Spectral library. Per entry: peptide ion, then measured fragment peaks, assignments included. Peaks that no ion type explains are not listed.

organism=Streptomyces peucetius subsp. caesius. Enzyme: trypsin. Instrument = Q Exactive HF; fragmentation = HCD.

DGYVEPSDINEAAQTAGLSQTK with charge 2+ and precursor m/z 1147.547
> 229.118|142 "VE internal"
> 248.161|112 "y2"
> 300.119|257 "PSD internal"
> 308.124|115 "a3"
> 336.119|1000 "b3"
> 407.193|67 "a4"
> 413.203|125 "VEPS internal"
> 435.188|239 "b4"
> 463.251|358 "y4"
> 527.247|78 "PSDIN internal"
> 536.237|125 "a5"
> 564.230|101 "b5"
> 576.336|73 "y5"
> 633.357|379 "y6"
> 656.287|113 "PSDINE internal"
> 704.396|217 "y7"
> 805.442|342 "y8"
> 865.930|179 "y17++"
> 916.477|131 "y9-NH3"
> 933.501|174 "y9"
> 1004.538|315 "y10"
> 1075.573|356 "y11"
> 1204.621|135 "y12"
> 1318.660|324 "y13"
> 1431.746|135 "y14"
> 1546.778|76 "y15"
> 1713.834|94 "y17-NH3"
> 1730.857|596 "y17"
> 1859.898|89 "y18"
P(correct): 0.99